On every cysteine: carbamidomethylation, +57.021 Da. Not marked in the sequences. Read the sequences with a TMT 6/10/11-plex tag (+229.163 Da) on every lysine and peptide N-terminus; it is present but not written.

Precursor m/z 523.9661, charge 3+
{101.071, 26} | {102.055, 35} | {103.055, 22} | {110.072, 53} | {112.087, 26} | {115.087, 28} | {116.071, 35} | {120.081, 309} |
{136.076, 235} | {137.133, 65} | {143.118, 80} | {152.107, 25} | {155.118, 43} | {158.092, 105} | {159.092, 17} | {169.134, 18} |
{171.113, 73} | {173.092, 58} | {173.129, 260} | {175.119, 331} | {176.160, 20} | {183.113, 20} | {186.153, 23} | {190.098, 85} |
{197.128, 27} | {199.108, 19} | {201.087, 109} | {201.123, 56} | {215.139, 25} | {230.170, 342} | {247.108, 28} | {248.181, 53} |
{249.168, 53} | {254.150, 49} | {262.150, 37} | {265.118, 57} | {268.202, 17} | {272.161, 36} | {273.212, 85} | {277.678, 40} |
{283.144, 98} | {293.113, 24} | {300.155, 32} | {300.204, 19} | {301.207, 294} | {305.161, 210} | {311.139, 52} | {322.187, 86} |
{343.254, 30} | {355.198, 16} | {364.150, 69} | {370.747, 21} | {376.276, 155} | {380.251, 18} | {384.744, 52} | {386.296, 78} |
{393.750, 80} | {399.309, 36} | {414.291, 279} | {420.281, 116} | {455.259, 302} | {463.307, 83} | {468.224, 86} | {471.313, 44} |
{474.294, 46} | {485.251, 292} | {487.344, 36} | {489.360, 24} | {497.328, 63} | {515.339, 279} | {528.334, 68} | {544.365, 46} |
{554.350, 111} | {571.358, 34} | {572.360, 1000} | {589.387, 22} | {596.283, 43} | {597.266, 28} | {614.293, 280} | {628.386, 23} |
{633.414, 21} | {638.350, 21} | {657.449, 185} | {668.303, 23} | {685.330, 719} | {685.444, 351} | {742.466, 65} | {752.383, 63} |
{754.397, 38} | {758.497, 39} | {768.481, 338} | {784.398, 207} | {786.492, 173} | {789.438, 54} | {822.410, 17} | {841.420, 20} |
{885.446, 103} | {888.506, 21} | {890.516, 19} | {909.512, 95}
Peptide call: ALTGLTVAEYFR
Estimated confidence: firm
Bonds covered: 11 of 11; Specificity: one end was not made by the enzyme; Stretches of unproven order: none
Fragment ions: immonium E 102.06, immonium R-17 112.09, immonium F 120.08, immonium Y 136.08, int GL-28 143.12, y1-17 158.09, int GL 171.11, int AE-28 173.09, int TV-28 173.13, y1 175.12, int TV-18 183.11, int LT-18 197.13, int AE 201.09, int TV 201.12, int LT 215.14, whole tag 230.17, int LTG-18 254.15, int EY-28 265.12, int LTG 272.16, a1 273.21, int YF-28 283.14, int EY 293.11, int VAE 300.16, b1 301.21, y2-17 305.16, int YF 311.14, y2 322.19, int AEY 364.15, a2 386.30, b2 414.29, y3-17 468.22, y3 485.25, a3 487.34, b3-18 497.33, b3 515.34, a4 544.37, b4-18 554.35, b4 572.36, y4-18 596.28, y4-17 597.27, y4 614.29, a5 657.45, y5-17 668.30, y5 685.33, b5 685.44, a6 758.50, b6-18 768.48, y6 784.40, b6 786.49, y7 885.45

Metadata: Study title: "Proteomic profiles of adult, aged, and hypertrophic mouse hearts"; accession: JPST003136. Species: Mus musculus. Conditions of this sample: strain: C57BL/6J; material: heart left ventricle. The proteins had been digested by trypsin. Fragment spectra were generated by HCD and measured on Q Exactive.